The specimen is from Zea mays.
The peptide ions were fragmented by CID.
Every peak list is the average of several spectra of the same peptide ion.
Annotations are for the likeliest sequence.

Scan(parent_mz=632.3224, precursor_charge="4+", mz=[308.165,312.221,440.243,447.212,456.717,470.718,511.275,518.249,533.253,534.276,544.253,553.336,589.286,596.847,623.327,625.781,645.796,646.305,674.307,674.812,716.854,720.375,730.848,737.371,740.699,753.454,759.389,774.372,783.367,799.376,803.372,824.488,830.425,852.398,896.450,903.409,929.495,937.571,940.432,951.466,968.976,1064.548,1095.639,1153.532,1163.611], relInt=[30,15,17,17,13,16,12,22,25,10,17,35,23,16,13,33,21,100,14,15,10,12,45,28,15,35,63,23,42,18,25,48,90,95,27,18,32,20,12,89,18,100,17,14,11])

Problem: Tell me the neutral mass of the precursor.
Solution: 2525.260 Da [(m/z − 1.00728) × 4].

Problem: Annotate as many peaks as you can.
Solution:
b3 308.165
y5 447.212
b8²⁺ 470.718
y6 518.249
b13³⁺ 533.253
b9²⁺ 544.253
y7 589.286
b10²⁺ 625.781
y8 646.305
b11²⁺ 674.307
b11²⁺ iso1 674.812
y15²⁺ 720.375
b12²⁺ 730.848
y9 759.389
b13²⁺ 799.376
b7 803.372
y10 830.425
y11 929.495
b8 940.432

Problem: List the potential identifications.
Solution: VAHPWPDHFYPLHVALGAAGDGAK
Chance of being right: 99%

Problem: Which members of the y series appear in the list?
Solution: y5, y6, y7, y8, y9, y10, y11 and y15.

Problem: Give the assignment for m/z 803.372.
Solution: The signal at m/z 803.372 is annotated b7: the first 7 residues (VAHPWPD), charge 1+.

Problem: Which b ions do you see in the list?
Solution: b3, b7, b8, b9, b10, b11, b12 and b13.